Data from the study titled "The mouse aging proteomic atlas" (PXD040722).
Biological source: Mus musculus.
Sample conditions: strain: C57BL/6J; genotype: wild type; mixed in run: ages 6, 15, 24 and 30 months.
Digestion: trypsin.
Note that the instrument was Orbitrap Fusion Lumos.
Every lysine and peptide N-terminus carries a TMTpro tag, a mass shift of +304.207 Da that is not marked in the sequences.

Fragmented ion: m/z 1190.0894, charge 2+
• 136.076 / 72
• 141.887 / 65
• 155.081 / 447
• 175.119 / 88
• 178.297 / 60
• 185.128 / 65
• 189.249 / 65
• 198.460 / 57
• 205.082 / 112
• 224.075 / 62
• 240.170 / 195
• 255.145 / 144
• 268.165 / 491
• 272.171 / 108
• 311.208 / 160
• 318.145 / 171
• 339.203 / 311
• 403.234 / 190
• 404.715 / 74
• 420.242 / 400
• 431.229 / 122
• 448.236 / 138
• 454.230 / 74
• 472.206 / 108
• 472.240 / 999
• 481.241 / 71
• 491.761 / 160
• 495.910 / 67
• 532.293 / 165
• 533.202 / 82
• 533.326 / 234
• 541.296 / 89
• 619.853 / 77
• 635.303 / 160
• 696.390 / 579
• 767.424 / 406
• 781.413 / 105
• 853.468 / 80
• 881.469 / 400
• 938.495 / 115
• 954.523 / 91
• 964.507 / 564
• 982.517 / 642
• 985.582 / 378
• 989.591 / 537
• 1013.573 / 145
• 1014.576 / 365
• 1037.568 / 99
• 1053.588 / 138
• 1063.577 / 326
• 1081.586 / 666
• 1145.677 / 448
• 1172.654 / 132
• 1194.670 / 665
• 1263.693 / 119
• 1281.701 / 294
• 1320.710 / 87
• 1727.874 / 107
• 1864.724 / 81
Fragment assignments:
136.076 Y immonium
155.081 int PG
185.128 int IA
205.082 y(2)
268.165 int PGI
318.145 int YPG
339.203 int PGIA
420.242 b(1)
431.229 int YPGI
454.230 y(5)-H2O
472.240 y(5)
533.326 b(2)
635.303 y(6)
696.390 b(3)
767.424 b(4)
881.469 b(5)
954.523 a(6)
964.507 b(6)-H2O
982.517 b(6)
1053.588 a(7)
1063.577 b(7)-H2O
1081.586 b(7)
1194.670 b(8)
1263.693 b(9)-H2O
1281.701 b(9)
1320.710 b(10)-H2O
Matches: {"DLYANTVLSGGTTM(ox)YPGIAD": 0.50, "DLYANTVLSGGTTM(ox)YPGLAD": 0.50}
These differ only by I and L, which have the same mass.
Neutral mass: 2378.164 Da